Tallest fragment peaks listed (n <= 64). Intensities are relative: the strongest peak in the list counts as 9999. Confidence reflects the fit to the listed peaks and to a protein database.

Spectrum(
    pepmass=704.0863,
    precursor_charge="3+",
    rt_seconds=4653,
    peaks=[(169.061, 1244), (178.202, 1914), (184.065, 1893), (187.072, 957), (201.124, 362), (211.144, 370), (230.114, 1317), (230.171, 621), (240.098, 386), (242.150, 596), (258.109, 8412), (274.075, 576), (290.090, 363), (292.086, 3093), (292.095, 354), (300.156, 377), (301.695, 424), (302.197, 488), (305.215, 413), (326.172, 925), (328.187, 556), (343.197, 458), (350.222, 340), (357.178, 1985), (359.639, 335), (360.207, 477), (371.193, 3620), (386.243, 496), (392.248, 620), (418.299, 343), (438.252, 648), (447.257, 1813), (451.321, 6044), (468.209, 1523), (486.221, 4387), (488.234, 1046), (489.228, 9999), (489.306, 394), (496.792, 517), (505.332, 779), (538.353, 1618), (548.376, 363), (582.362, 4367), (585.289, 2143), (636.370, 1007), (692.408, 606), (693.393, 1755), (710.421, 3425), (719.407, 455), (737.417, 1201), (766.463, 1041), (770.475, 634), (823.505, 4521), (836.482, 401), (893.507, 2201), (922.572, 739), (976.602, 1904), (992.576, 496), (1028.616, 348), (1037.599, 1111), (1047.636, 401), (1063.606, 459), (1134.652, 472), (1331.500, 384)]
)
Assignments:
451.321 y1
538.353 y2
766.463 y4
976.602 y6
1047.636 y7
392.248 b1
489.306 b2
636.370 b3
737.417 b4
836.482 b5
893.507 b6
992.576 b7
1063.606 b8
1134.652 b9
719.407 b4-H2O
242.150 internal-VAA
326.172 internal-PLD
305.215 tag ion
Shortlist:
  (tmtpro)-SPFTVGVAAPLDLSK(tmtpro), near certain
PTMs: a TMTpro tag on the N-terminus and a TMTpro tag on K15; Bond coverage: 12 of 14; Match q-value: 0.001; From protein: Filamin-B (Flnb, Q80X90); Protein's organism: Mus musculus; Residues whose order the peaks leave open: P10-L11, D12-L13

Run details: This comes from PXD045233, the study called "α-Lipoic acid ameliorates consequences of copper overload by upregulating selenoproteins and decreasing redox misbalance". The sample originates from Mus musculus. Recorded for this sample: strain: 3T3-L1; material: preadipocytes; method: TMTpro labelling, no fractionation. The protease here was trypsin. Ion dissociation was performed by HCD.